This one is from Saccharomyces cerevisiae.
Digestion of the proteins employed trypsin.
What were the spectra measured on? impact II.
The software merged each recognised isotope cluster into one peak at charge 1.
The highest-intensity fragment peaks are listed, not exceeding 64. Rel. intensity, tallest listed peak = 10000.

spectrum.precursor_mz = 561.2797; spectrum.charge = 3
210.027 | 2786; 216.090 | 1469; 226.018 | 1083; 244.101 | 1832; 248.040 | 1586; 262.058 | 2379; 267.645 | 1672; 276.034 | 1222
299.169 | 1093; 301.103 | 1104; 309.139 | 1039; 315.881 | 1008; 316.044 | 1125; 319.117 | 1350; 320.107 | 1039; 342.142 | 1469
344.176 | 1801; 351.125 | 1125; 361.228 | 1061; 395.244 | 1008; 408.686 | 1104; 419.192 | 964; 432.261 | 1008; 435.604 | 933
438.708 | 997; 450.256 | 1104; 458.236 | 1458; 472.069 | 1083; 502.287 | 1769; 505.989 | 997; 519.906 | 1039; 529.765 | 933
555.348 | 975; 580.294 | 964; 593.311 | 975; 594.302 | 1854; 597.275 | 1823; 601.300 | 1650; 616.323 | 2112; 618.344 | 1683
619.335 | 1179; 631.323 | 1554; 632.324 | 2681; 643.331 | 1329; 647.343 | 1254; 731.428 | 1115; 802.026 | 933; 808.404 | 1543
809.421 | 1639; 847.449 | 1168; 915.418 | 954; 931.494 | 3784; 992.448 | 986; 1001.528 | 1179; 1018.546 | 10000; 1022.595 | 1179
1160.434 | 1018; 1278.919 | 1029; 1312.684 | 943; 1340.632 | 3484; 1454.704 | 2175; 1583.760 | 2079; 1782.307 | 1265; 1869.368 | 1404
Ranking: {"VELFC[Carbamidomethyl]WSKPETSAK": "90%"}
PTMs: carbamidomethylation on C5
Molecular formula: C76H116N18O23S
Precursor mass error: -0.5 ppm
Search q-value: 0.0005
Annotated peaks:
y6: 632.32
y8: 847.45
y10 2+: 597.28
y11: 1340.63